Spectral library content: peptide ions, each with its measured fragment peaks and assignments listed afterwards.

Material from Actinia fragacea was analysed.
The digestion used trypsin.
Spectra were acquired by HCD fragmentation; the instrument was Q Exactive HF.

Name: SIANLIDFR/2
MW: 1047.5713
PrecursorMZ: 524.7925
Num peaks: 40
105.066 2
120.080 1 imm. F
128.107 3
141.065 1
158.092 3 y1-NH3
169.060 1
173.128 100 a2
173.135 1
175.118 6 y1
185.128 1 internal IA
186.087 9 internal AN
200.138 2 internal NL-CO
201.122 33 b2
207.112 2
228.133 2 internal NL
235.107 1
254.149 3 b3-H2O
272.159 6 b3
299.170 7 internal IAN
305.159 3 y2-NH3
322.186 59 y2
341.180 3
367.232 5
368.191 2 b4-H2O
369.175 2 b4-NH3
386.201 2 b4
412.253 1 internal IANL
420.186 2 y3-NH3
437.212 13 y3
454.264 2
482.258 1 b5-NH3
499.285 2 b5
550.295 17 y4
663.379 13 y5
760.394 3 y6-NH3
777.421 22 y6
788.390 1
831.433 5 y7-NH3
848.458 65 y7
859.429 2
ID confidence: almost certain